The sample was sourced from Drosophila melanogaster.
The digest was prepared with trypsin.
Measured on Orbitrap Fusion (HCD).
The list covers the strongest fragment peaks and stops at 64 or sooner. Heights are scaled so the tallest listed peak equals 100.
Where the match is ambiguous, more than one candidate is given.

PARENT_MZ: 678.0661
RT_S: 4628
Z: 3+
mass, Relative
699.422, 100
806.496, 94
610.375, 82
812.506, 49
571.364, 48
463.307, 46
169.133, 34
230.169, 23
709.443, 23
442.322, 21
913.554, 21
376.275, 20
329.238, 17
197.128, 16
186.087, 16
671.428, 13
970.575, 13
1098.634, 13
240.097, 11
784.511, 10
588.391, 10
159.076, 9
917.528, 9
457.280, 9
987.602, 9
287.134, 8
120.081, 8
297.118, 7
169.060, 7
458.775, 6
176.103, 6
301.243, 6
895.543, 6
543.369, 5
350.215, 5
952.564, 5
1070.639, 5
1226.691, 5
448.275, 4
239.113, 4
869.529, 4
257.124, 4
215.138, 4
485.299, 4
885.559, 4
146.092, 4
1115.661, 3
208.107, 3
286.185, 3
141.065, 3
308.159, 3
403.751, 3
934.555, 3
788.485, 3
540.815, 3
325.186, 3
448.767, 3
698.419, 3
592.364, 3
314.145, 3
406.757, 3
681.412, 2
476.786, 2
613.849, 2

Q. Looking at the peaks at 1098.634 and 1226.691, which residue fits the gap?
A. Subtraction gives 128.057, which matches the residue mass of glutamine (Q) (128.059).

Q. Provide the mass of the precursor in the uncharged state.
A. The calculation (m/z − 1.00728) × 3 returns 2031.176 Da.

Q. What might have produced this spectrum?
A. [TMT6plex]-VLEQLTGQQPVFSK[TMT6plex]
P(correct): 0.99
Also possible: none close

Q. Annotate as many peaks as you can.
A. 120.081 (immonium F) | 141.065 (internal TG-H2O) | 159.076 (internal TG) | 169.133 (internal PV-CO) | 186.087 (internal GQ) | 197.128 (internal PV) | 215.138 (internal LT) | 230.169 (whole tag) | 257.124 (internal QQ) | 287.134 (internal TGQ) | 301.243 (a1) | 314.145 (internal GQQ) | 325.186 (internal QPV) | 329.238 (b1) | 376.275 (y1) | 403.751 (y5++) | 442.322 (b2) | 458.775 (y6-H2O++) | 463.307 (y2) | 543.369 (a3) | 571.364 (b3) | 592.364 (y3-H2O) | 610.375 (y3) | 671.428 (a4) | 681.412 (b4-H2O) | 699.422 (b4) | 709.443 (y4) | 784.511 (a5) | 788.485 (y5-H2O) | 806.496 (y5) | 812.506 (b5) | 885.559 (a6) | 895.543 (b6-H2O) | 913.554 (b6) | 917.528 (y6-NH3) | 934.555 (y6) | 952.564 (b7-H2O) | 970.575 (b7) | 1070.639 (a8) | 1098.634 (b8) | 1226.691 (b9)

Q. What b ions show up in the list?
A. b1, b2, b3, b4, b5, b6, b7, b8 and b9.

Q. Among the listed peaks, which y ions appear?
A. y1, y2, y3, y4, y5 and y6.

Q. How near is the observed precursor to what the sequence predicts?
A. The calculated m/z comes out at 678.0663, for an error of -0.3 ppm.